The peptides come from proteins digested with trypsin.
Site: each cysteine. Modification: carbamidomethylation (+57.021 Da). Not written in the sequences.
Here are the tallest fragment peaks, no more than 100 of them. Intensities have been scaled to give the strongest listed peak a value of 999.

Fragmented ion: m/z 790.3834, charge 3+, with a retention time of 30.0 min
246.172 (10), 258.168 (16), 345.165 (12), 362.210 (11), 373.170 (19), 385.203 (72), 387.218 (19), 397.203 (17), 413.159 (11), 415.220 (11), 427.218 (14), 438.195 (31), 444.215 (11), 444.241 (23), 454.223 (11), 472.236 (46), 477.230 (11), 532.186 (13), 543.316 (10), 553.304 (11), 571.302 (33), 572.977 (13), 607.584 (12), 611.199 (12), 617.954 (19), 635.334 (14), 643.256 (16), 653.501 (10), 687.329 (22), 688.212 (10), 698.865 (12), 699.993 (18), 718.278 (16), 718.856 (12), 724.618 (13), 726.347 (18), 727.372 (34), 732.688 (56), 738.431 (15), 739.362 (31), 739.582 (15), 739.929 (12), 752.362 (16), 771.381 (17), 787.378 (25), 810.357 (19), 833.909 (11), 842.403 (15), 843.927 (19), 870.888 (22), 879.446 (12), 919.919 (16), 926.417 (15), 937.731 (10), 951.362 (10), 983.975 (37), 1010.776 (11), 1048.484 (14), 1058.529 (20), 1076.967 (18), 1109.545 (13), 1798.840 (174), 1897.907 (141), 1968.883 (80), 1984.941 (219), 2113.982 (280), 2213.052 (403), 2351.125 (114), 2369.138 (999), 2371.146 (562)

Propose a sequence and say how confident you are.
{"GVVESVDTEGEKPYFQKDDVK": "99%"}

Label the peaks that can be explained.
385.203	b4
444.241	a5
454.223	b5-H2O
472.236	b5
571.302	b6
698.865	y11^2
718.856	y12-NH3^2
727.372	y12^2
771.381	y20^3
787.378	b8
833.909	y14-NH3^2
842.403	y14^2
879.446	y7
983.975	y17-H2O^2
1048.484	y18-H2O^2
1798.840	y15
1897.907	y16
1984.941	y17
2113.982	y18
2213.052	y19
2369.138	p